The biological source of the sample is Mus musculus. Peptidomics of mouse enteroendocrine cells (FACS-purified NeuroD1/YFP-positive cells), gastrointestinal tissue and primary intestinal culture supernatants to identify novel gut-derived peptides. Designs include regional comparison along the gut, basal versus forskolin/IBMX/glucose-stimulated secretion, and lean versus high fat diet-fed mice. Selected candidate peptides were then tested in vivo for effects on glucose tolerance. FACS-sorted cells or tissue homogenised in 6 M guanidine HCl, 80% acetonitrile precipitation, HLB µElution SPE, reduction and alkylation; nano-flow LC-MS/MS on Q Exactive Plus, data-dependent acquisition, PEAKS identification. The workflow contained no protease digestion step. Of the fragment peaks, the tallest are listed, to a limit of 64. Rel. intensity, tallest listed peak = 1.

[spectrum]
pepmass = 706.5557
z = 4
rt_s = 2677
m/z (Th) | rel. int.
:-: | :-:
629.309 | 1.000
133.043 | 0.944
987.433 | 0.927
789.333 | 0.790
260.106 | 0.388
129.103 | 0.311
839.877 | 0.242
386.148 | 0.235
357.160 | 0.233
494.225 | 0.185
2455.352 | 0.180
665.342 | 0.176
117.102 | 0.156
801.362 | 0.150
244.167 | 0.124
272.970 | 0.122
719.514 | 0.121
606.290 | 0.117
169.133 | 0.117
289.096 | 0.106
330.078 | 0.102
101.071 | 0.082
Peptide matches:
1) VC(cam)QKC(cam)EVC(cam)QKC(cam)PVC(cam)PTC(cam)PQC(cam)PK (prob. 0.60)
Observed mass: 2822.194 Da
Ion assignments: 244.17 y2, 629.31 y5, 789.33 y6, 987.43 y8, 494.23 y8++, 260.11 b2, 129.10 y1-H2O, 289.10 internal C(cam)Q, 357.16 internal C(cam)PV, 386.15 internal C(cam)PQ, 101.07 imm(Q), 133.04 imm(C(cam))